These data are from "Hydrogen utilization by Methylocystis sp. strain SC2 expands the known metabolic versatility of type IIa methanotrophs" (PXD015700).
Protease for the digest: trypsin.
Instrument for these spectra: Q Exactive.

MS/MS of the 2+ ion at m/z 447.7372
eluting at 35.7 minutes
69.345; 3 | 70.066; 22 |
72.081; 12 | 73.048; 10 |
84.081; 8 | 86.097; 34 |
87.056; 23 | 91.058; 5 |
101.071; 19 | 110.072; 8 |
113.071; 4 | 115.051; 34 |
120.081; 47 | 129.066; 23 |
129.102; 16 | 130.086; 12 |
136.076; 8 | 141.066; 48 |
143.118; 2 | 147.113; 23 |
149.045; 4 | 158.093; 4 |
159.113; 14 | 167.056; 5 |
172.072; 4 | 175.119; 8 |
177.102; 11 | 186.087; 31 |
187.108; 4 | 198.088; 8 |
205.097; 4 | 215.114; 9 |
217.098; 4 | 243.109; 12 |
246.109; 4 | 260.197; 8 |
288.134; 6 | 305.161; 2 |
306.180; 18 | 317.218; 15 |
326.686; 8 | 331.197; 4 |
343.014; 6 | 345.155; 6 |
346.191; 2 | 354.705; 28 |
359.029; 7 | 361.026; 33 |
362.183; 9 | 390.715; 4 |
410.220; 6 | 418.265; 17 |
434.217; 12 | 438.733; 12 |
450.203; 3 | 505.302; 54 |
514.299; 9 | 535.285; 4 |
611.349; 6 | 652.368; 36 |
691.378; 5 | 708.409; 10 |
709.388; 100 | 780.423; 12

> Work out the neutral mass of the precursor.
893.460 Da = 2 × (m/z − 1.00728).

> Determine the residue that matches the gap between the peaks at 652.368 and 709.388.
Observed difference: 57.020. Matching residue: glycine (G). Residue mass: 57.021.

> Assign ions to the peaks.
m/z 147.11: y1 +K
m/z 260.20: y2 +L
m/z 317.22: y3 +G
m/z 418.27: y4 +T
m/z 505.30: y5 +S
m/z 652.37: y6 +F
m/z 326.69: y6²⁺
m/z 709.39: y7 +G
m/z 780.42: y8 +A
m/z 390.72: y8²⁺
m/z 115.05: b2 +GG
m/z 186.09: b3 +A
m/z 243.11: b4 +G
m/z 129.10: y1-H2O
m/z 130.09: y1-NH3
m/z 691.38: y7-H2O
m/z 346.19: y7-H2O²⁺
m/z 410.22: y9-H2O²⁺
m/z 87.06: a2
m/z 158.09: a3
m/z 215.11: a4
m/z 438.73: precursor-H2O²⁺
m/z 101.07: int. GA-CO
m/z 129.07: int. GA
m/z 177.10: int. GF-CO
m/z 205.10: int. GF
m/z 246.11: int. STG
m/z 84.08: immonium K-NH3
m/z 86.10: immonium L/I
m/z 120.08: immonium F

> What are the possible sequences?
GGAGFSTGLK
Reliability: 99%

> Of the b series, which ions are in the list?
b2, b3 and b4.

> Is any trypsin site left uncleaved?
Zero missed sites.